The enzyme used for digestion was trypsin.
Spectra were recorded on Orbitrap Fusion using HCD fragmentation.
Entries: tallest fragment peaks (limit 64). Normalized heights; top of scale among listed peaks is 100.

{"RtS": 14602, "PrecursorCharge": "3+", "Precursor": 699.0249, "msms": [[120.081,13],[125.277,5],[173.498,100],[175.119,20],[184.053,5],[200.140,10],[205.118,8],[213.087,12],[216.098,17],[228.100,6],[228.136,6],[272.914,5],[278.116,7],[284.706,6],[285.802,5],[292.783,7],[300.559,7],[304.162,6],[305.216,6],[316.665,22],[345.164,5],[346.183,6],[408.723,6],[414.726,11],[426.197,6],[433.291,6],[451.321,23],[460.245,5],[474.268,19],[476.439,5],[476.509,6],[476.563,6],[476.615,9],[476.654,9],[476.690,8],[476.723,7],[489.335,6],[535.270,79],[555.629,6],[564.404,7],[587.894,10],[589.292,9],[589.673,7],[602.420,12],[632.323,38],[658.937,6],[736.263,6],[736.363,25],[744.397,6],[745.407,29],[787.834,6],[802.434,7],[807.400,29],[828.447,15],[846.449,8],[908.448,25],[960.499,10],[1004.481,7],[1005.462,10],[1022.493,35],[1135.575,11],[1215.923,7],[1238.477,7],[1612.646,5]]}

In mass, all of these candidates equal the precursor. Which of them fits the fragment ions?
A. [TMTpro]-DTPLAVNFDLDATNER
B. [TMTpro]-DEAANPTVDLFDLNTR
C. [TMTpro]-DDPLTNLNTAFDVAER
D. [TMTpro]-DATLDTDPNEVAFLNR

C, peptide [TMTpro]-DDPLTNLNTAFDVAER.

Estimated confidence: 0.99
Assigned peaks: 175.119 y1; 304.162 y2; 474.268 y4; 589.292 y5; 736.363 y6; 807.400 y7; 908.448 y8; 1022.493 y9; 1135.575 y10; 535.270 b2; 632.323 b3; 745.407 b4; 846.449 b5; 960.499 b6; 1004.481 y9-H2O; 1005.462 y9-NH3; 828.447 b5-H2O; 200.140 int(NL-CO); 213.087 int(DP); 216.098 int(TN); 228.136 int(NL); 120.081 immonium F; 305.216 cleaved tag